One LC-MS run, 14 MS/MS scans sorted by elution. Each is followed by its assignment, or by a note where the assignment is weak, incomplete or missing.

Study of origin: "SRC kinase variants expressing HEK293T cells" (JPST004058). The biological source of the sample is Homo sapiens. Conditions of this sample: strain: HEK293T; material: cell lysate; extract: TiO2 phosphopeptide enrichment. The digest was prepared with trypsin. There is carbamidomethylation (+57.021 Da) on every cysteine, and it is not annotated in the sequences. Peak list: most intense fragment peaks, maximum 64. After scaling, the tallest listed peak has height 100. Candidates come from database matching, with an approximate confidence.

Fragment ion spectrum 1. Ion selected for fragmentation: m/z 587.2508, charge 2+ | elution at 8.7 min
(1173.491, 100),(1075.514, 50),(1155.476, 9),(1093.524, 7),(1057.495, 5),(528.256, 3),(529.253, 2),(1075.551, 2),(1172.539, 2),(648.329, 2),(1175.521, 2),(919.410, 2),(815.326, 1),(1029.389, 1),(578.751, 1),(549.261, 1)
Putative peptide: RSDS[Phospho]VSASER (confidence 0.80); or RS[Phospho]DSVSASER (confidence 0.10)
These differ only in where the modification sits.
Ion assignments (first sequence):
- y5, 549.261
- y6, 648.329
- y7, 815.326
- y9-H3PO4, 919.410
- precursor, 1173.491

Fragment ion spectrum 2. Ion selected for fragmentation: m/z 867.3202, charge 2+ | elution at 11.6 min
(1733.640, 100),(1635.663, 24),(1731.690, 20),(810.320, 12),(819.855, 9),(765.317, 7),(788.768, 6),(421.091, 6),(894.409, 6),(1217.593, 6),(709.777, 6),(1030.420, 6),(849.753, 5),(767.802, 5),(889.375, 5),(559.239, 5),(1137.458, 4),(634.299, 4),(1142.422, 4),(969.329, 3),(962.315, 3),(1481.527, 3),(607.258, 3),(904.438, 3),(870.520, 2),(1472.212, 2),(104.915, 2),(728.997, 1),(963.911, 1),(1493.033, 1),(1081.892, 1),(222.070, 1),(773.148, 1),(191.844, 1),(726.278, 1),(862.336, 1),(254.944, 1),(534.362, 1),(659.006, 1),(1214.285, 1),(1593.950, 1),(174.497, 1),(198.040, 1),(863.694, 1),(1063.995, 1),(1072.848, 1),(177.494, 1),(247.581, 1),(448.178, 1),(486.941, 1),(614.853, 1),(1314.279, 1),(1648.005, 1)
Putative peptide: ISDS[Phospho]NDQESANCDAK (confidence 0.35); or IS[Phospho]DSNDQESANCDAK (confidence 0.25)
These differ only in where the modification sits.
Ion assignments (first sequence):
- y5, 607.258
- y7, 765.317
- b8, 969.329
- y10, 1137.458
- precursor, 1733.640

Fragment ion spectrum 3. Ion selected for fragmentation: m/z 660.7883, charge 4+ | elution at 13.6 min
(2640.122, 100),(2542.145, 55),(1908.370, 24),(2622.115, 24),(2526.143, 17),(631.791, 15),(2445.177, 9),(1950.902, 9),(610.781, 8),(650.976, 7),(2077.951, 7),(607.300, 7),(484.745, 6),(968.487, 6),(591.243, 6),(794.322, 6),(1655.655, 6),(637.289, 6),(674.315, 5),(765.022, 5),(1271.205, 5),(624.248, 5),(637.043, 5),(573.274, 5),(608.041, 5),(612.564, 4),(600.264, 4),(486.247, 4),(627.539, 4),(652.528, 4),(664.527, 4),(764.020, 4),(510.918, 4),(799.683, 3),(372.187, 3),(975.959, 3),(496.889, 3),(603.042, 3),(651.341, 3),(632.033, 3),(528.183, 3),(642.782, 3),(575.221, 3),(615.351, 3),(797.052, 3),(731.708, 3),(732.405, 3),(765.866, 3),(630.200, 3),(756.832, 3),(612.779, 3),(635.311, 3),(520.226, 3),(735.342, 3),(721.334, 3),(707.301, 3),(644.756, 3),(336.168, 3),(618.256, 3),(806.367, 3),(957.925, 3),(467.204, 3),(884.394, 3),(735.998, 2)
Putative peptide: DHNVGS[Phospho]PPKSPTHAS[Phospho]PQHTQTEK (confidence 0.40); or DHNVGS[Phospho]PPKS[Phospho]PTHASPQHTQTEK (confidence 0.15)
These differ only in where the modification sits.
Ion assignments (first sequence):
- y6(2+), 372.187
- y8(2+), 484.745
- y22(4+), 632.033
- y17(3+), 650.976
- y14-H3PO4(2+), 765.866
- y8, 968.487
- y17(2+), 975.959
- b15-NH3, 1655.655
- y17, 1950.902
- precursor, 2640.122

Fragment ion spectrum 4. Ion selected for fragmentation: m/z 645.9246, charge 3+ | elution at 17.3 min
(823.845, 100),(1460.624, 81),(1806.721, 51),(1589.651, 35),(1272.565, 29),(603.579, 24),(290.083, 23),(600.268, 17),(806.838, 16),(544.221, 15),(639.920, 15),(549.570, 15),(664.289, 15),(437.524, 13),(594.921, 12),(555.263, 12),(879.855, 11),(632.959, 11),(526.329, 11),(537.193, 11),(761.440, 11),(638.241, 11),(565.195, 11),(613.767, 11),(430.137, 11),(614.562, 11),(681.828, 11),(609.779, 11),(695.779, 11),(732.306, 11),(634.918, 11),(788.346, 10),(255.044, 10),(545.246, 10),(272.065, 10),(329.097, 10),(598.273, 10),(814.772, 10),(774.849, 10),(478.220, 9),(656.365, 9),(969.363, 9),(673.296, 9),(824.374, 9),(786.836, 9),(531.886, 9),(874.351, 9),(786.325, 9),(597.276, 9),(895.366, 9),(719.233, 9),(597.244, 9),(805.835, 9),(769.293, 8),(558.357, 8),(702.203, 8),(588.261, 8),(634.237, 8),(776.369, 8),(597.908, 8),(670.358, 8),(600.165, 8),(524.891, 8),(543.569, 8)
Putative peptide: ECGEDEQYS[Phospho]AENLRR (confidence 0.50); or ECGEDEQY[Phospho]SAENLRR (confidence 0.40)
These differ only in where the modification sits.
Ion assignments (first sequence):
- b2-H2O, 272.065
- b2, 290.083
- b3-H2O, 329.097
- y13(3+), 549.570
- y4, 558.357
- y9-NH3(2+), 600.268
- precursor-H2O(3+), 639.920
- y10-H2O(2+), 664.289
- y5-NH3, 670.358
- y10(2+), 673.296
- y11-H3PO4(2+), 681.828
- b6-H2O, 702.203
- y13-H3PO4(2+), 774.849
- y12-H2O(2+), 786.325
- y12-NH3(2+), 786.836
- y13(2+), 823.845
- y14-NH3(2+), 895.366
- y11, 1460.624
- y12, 1589.651
- y14, 1806.721

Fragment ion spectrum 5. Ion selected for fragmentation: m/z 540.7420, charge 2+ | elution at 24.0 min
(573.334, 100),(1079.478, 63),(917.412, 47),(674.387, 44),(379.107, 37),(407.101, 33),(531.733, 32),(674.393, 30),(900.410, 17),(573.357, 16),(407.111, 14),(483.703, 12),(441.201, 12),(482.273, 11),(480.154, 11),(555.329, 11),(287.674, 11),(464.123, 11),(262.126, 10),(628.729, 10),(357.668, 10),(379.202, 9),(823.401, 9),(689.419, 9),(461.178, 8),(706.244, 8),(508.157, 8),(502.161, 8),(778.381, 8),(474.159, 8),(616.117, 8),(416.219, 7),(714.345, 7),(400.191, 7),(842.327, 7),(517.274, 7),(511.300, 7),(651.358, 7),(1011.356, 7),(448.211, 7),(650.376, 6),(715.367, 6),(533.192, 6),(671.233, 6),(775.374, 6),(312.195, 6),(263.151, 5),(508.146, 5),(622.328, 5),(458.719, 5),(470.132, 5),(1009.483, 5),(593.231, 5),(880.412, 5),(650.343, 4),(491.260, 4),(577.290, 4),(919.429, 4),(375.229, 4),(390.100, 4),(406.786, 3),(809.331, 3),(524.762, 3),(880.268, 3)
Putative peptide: YY[Phospho]TPTISR (confidence 0.98)
Mods: phosphorylation on Y2
Monoisotopic mass: 1079.4689 Da
Precursor error: +0.5 ppm
Bond coverage: 4 of 7
Ion assignments:
- y3, 375.229
- a2, 379.107
- b2, 407.101
- a3, 480.154
- b3, 508.146
- precursor-H2O(2+), 531.733
- y5-H2O, 555.329
- y5, 573.334
- y6, 674.387
- b5, 706.244
- y7, 917.412

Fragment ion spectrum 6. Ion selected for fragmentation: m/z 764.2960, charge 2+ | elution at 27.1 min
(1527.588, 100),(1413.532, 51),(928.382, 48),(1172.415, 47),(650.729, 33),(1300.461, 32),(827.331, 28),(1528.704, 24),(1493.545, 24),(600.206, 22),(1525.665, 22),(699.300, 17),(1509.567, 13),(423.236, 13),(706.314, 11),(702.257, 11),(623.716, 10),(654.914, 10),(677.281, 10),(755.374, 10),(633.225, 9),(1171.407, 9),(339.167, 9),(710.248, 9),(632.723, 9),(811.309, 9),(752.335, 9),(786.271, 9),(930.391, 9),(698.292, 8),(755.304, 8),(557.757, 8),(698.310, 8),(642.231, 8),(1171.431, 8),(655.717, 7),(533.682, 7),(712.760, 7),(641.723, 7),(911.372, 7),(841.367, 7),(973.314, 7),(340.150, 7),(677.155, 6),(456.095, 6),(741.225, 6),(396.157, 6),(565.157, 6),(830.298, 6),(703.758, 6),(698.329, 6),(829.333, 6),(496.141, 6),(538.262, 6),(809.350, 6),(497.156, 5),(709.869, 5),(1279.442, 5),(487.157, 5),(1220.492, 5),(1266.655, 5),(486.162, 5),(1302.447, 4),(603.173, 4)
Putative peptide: NLEY[Phospho]TECDTFR (confidence 0.99)
Mods: phosphorylation on Y4
Monoisotopic mass: 1526.5749 Da
Precursor error: +1.7 ppm
Bond coverage: 8 of 10
Ion assignments:
- b3-H2O, 339.167
- b3-NH3, 340.150
- y3, 423.236
- int LEY[Phospho], 486.162
- y4, 538.262
- b4, 600.206
- int EY[Phospho]TE, 603.173
- y9-H2O(2+), 641.723
- y9-H2O(2+) iso1, 642.231
- y9(2+), 650.729
- y5, 698.292
- y6, 827.331
- b6, 830.298
- y7, 928.382
- b7-NH3, 973.314
- y8, 1171.407
- y9, 1300.461
- y10, 1413.532
- precursor, 1527.588

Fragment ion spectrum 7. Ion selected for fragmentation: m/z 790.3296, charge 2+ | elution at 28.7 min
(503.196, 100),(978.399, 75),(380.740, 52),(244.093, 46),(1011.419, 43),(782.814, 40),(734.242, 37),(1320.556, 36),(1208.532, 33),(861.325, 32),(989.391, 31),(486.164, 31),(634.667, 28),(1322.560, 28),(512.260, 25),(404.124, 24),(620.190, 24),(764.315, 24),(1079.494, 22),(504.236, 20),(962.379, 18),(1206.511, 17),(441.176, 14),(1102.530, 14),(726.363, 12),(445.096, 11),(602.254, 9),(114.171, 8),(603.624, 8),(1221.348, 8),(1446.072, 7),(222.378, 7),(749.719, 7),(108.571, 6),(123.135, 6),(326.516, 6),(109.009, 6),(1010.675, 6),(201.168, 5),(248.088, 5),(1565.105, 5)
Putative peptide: VCNEVVDTCLY[Phospho]K (confidence 0.90)
Mods: phosphorylation on Y11
Monoisotopic mass: 1578.6459 Da
Precursor error: -0.8 ppm
Bond coverage: 5 of 11
Ion assignments:
- int CNE, 404.124
- b4-NH3, 486.164
- b4, 503.196
- b5, 602.254
- y5, 764.315
- y6-H2O, 861.325
- y7, 978.399
- y9, 1206.511
- y10, 1320.556

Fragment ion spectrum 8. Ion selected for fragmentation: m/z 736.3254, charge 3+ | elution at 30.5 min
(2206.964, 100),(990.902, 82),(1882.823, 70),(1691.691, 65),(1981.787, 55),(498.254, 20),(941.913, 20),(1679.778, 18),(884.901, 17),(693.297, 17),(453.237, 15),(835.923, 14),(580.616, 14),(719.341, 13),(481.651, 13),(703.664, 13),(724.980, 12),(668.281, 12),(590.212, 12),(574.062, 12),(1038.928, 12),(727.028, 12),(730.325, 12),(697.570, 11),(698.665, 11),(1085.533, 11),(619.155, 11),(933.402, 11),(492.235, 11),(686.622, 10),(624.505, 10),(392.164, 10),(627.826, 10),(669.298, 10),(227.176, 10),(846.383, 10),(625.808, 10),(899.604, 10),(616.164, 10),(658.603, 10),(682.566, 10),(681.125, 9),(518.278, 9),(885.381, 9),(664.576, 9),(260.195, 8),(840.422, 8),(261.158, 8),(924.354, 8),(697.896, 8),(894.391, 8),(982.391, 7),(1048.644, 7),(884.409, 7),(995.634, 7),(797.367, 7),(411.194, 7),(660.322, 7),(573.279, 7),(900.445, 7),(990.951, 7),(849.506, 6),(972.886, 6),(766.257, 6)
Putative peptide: LIDSSGSASVLTHS[Phospho]S[Phospho]SGNSLK (confidence 0.15); or LIDSSGSASVLTHSS[Phospho]S[Phospho]GNSLK (confidence 0.10); or LIDSSGSASVLTHS[Phospho]SS[Phospho]GNSLK (confidence 0.10); or LIDSSGSASVLT[Phospho]HSS[Phospho]SGNSLK (confidence 0.10)
These differ only in where the modification sits.
Ion assignments (first sequence):
- b2, 227.176
- y2, 260.195
- b5-H2O, 498.254
- b6, 573.279
- b7, 660.322
- precursor-H3PO4(3+), 703.664
- precursor-H2O(3+), 730.325
- y16-H3PO4(2+), 797.367
- y18-H3PO4(2+), 884.409
- y18(2+), 933.402
- y19-H3PO4(2+), 941.913
- y19-NH3(2+), 982.391
- y19(2+), 990.902
- y20-NH3(2+), 1038.928
- y16, 1691.691
- y19-H3PO4, 1882.823
- precursor, 2206.964

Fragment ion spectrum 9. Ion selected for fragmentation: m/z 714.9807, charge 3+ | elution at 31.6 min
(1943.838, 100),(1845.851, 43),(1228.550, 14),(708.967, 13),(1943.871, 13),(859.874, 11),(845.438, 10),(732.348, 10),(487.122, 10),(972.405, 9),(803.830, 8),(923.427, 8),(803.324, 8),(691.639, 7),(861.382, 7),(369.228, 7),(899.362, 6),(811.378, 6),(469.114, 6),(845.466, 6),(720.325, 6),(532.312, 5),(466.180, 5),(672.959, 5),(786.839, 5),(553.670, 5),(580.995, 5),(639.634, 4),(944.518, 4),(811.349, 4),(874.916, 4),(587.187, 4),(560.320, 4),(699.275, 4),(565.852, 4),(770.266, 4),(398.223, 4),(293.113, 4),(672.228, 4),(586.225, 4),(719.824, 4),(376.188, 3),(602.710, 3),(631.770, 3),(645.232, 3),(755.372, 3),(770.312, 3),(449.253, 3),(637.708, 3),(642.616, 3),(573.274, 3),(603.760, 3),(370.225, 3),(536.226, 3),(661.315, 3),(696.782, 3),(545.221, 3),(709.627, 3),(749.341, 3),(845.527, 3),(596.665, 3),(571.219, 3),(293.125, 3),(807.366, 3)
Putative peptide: AGAPGALS[Phospho]PSY[Phospho]DGGLHGLQSK (confidence 0.70); or AGAPGALS[Phospho]PSYDGGLHGLQS[Phospho]K (confidence 0.10); or AGAPGALS[Phospho]PS[Phospho]YDGGLHGLQSK (confidence 0.05)
These differ only in where the modification sits.
Ion assignments (first sequence):
- y5, 532.312
- y13(2+), 719.824
- y13(2+) iso1, 720.325
- y14(2+), 803.324
- y14(2+) iso1, 803.830
- y15(2+), 859.874
- y17-H3PO4(2+), 874.916
- y18-H3PO4(2+), 923.427
- y18-H3PO4, 1845.851
- y18, 1943.838

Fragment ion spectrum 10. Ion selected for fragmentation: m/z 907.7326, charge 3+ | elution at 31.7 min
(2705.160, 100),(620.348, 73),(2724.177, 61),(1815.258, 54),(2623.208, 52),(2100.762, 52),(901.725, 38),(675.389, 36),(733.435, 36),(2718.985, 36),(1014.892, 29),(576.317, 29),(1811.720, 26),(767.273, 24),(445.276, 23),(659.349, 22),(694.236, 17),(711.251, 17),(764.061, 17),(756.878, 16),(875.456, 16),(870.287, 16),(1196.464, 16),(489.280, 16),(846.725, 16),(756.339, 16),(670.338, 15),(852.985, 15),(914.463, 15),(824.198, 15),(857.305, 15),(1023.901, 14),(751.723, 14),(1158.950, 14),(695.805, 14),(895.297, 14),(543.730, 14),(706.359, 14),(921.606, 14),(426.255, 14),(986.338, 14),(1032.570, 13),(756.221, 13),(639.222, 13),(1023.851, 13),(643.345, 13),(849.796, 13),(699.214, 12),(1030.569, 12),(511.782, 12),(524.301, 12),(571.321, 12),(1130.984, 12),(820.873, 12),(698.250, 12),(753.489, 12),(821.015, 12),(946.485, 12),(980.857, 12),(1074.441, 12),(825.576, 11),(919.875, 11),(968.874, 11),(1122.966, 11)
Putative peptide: LNES[Phospho]DEQHQENEGTNQLVMGIQK (confidence 0.50); or LNESDEQHQENEGT[Phospho]NQLVMGIQK (confidence 0.35)
These differ only in where the modification sits.
Ion assignments (first sequence):
- y4, 445.276
- y5, 576.317
- y12(2+), 659.349
- y6, 675.389
- b11-NH3(2+), 694.236
- b12(2+), 767.273
- precursor-H2O(3+), 901.725
- b17-H2O(2+), 1014.892
- b17(2+), 1023.901
- y9, 1030.569
- b20-NH3(2+), 1158.950

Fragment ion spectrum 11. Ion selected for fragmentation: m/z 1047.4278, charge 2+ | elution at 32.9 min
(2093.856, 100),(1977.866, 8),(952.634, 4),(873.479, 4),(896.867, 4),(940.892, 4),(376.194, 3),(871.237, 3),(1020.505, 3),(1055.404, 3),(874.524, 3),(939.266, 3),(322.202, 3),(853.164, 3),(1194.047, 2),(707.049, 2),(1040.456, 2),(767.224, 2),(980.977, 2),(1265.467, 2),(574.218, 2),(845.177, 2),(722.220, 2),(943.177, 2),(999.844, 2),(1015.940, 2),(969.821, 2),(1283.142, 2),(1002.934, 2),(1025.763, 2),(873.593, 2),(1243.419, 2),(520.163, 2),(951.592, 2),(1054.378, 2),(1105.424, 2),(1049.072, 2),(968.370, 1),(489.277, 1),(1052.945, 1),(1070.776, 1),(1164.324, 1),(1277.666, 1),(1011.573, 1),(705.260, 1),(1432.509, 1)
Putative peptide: SECQDM[Oxidation]SLSS[Phospho]PTSVLGGSR (confidence 0.85)
Mods: oxidation on M6 and phosphorylation on S10
Monoisotopic mass: 2092.8443 Da
Precursor error: -1.5 ppm
Bond coverage: 5 of 18
Ion assignments:
- y4, 376.194
- y5, 489.277
- b6, 767.224
- y9, 873.479
- b9, 1054.378
- precursor, 2093.856

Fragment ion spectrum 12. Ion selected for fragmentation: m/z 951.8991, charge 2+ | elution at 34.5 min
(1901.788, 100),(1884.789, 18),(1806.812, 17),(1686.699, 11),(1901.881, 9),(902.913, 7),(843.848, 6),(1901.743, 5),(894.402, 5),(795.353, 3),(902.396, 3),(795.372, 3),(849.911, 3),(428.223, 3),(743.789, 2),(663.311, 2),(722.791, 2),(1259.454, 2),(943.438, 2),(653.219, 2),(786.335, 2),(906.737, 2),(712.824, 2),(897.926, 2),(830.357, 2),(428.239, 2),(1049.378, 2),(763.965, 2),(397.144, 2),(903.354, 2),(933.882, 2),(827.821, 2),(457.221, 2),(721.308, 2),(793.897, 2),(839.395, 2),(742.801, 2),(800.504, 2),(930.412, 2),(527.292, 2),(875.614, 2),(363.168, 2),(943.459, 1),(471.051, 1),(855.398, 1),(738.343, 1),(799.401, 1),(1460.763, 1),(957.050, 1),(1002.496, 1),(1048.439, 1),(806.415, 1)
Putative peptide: ESPGSS[Phospho]EFFQEAVSHGK (confidence 0.55); or ESPGS[Phospho]SEFFQEAVSHGK (confidence 0.35)
These differ only in where the modification sits.
Ion assignments (first sequence):
- y4, 428.223
- y5, 527.292
- precursor-H3PO4(2+), 902.913
- y9, 1002.496
- y15, 1686.699

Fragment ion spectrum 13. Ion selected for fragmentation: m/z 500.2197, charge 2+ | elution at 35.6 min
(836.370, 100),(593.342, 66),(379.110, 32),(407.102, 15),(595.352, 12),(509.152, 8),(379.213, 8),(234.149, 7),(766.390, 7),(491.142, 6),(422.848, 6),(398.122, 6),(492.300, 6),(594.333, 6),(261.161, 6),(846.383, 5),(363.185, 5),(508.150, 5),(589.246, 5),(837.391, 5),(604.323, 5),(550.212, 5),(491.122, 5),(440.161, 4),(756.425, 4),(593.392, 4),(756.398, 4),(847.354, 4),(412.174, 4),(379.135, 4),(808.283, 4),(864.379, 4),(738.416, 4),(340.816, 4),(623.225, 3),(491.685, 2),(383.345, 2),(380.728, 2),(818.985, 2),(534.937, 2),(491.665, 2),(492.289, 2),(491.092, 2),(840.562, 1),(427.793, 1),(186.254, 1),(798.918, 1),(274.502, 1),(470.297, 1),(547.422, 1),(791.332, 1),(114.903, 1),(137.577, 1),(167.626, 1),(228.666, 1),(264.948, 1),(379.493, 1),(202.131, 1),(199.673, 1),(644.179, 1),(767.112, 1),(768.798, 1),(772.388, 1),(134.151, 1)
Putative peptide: YY[Phospho]TLFGR (confidence 0.85); or Y[Phospho]YTLFGR (confidence 0.10)
These differ only in where the modification sits.
Mods: phosphorylation on Y2
Monoisotopic mass: 998.4263 Da
Precursor error: -1.4 ppm
Bond coverage: 4 of 6
Ion assignments (first sequence):
- int LF, 261.161
- a2, 379.110
- y3, 379.213
- b2, 407.102
- y4, 492.289
- b3, 508.150
- y5, 593.342
- y6, 836.370

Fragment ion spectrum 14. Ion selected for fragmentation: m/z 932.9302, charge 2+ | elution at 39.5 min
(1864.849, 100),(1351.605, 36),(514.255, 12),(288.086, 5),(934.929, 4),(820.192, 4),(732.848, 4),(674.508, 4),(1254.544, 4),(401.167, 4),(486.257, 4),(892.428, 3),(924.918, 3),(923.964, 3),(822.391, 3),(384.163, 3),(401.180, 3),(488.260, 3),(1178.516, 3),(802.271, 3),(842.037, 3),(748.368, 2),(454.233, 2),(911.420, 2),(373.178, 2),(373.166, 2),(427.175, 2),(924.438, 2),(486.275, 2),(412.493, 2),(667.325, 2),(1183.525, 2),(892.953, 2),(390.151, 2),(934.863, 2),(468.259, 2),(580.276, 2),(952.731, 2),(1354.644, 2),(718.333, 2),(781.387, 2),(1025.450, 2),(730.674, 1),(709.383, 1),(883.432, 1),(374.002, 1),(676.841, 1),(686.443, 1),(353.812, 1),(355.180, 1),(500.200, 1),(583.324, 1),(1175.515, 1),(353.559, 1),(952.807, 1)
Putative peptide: GDDLLPAGTEDY[Phospho]IHIR (confidence 0.90)
Mods: phosphorylation on Y12
Monoisotopic mass: 1863.8404 Da
Precursor error: +2.9 ppm
Bond coverage: 7 of 15
Ion assignments:
- b3, 288.086
- b4, 401.167
- a5, 486.257
- b5, 514.255
- y12(2+), 732.848
- y5, 781.387
- b9-H2O, 822.391
- y7, 1025.450
- y9, 1183.525
- y10, 1254.544
- y11, 1351.605
- precursor, 1864.849